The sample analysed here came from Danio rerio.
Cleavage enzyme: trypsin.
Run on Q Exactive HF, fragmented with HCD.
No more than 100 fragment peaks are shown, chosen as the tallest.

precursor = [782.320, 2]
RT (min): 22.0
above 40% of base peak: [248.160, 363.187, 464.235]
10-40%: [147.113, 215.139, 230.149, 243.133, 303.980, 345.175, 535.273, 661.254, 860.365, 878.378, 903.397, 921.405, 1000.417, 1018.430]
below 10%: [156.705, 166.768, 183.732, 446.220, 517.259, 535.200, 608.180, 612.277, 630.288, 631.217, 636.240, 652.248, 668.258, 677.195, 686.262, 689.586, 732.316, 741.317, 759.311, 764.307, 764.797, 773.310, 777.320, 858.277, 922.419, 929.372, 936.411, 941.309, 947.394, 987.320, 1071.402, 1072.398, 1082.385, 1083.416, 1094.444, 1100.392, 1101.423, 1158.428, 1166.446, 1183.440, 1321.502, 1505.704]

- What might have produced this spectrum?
  EIYSHM[Oxidation]TC[Trioxidation]ATDTK
ID confidence: 0.90

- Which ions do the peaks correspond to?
  y1+	147.113
y2+	248.160
y3+	363.187
y4+	464.235
y5+	535.273
y6+	686.262
y9+	1071.402
y10+	1158.428
y11+	1321.502
y11++	661.254
b2+	243.133
b5+	630.288
b6+	777.320
b7+	878.378
b9+	1100.392
y2-H2O+	230.149
y3-H2O+	345.175
y4-H2O+	446.220
y5-H2O+	517.259
y6-H2O+	668.258
y10-CH4SO+	1094.444
y11-H2O++	652.248
b5-H2O+	612.277
b6-H2O+	759.311
b7-H2O+	860.365
b9-H2O+	1082.385
b10-H2O+	1183.440
a2+	215.139
prec-H2O++	773.310
int YSHM[Oxidation]	535.200
y9+ M+1	1072.398

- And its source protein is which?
  Guanine nucleotide-binding protein G(T) subunit alpha-2 isoform X1 (gnat2, A0AC58G638), residues 318 to 330.